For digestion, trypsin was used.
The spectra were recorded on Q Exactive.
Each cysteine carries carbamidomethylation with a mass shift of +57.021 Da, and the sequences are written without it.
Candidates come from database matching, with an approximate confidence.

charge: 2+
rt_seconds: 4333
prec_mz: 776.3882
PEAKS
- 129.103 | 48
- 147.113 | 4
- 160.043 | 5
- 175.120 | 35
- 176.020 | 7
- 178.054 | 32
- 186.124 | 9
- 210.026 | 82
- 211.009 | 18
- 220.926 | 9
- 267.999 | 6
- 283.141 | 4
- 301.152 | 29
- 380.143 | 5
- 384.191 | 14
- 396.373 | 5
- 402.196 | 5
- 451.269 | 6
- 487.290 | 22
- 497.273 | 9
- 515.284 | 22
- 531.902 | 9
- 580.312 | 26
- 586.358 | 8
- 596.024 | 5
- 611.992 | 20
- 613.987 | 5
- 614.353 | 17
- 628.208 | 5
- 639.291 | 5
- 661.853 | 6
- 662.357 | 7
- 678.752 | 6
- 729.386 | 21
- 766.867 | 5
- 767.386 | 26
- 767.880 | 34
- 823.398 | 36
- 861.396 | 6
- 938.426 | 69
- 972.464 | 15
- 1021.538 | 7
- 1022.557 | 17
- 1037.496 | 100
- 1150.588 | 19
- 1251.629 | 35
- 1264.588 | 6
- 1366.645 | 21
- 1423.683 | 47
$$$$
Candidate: KGDTIVDQDEYIR
Confidence: 99%
Formula: C66H106N18O25; Calculated mass: 1550.7577 Da; Error: +2.7 ppm; Matched intensity: 66%; Cleavages seen: 11 of 12; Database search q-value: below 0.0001; Residues whose order the peaks leave open: Q8-D9
Peaks accounted for:
175.12  y1
451.27  y3
580.31  y4
823.40  y6
938.43  y7
1037.50  y8
1150.59  y9
1251.63  y10
1366.65  y11
1423.68  y12
186.12  b2
301.15  b3
402.20  b4
515.28  b5
614.35  b6
729.39  b7
972.46  b9
1264.59  b11
283.14  b3-H2O
384.19  b4-H2O
497.27  b5-H2O
487.29  a5
586.36  a6
767.39  precursor-H2O²⁺
767.88  precursor-NH3²⁺